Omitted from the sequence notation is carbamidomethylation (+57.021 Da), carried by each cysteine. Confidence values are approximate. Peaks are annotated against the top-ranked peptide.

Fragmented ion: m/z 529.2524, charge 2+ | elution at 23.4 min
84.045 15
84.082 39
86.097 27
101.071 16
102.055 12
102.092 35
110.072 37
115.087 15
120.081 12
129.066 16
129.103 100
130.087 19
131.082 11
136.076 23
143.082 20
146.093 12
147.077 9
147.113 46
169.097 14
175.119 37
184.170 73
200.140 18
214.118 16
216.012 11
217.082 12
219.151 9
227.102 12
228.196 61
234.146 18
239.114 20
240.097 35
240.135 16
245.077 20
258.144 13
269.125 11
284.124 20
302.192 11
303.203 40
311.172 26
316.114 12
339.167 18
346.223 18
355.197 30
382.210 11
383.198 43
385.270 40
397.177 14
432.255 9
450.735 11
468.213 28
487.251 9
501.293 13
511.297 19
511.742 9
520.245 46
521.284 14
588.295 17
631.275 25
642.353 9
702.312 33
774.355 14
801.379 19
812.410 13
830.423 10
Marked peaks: y(1) (147.113) | y(2) (234.146) | y(3) (397.177) | y(4) (468.213) | y(5) (631.275) | y(6) (702.312) | y(7) (801.379) | y(1)-18 (129.103) | y(1)-17 (130.087) | b(2)-18 (239.114) | b(2)-17 (240.097) | b(3)-17 (339.167) | a(1) (101.071) | precursor-18^2+ (520.245) | immonium Q-17 (84.045) | immonium K-17 (84.082) | immonium Y (136.076)
Best match: QQVAYAM[Dioxidation]SK
P(correct): 0.90
Next best: none close
PTMs: dioxidation on M7
Chemical formula: C44H72N12O16S
Calculated monoisotopic mass: 1056.4910 Da
Mass error: -0.7 ppm
Backbone bonds with an ion: 7 of 8
Protein match: Multifunctional fusion protein (rbcS, D1J7D7)
Neutral mass: 1056.490 Da
Order not shown by the fragments: none

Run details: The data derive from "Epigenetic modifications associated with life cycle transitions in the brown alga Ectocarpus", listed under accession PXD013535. This one is from Ectocarpus siliculosus. The protease here was trypsin. Precursors were fragmented using HCD; instrument: Q Exactive HF-X.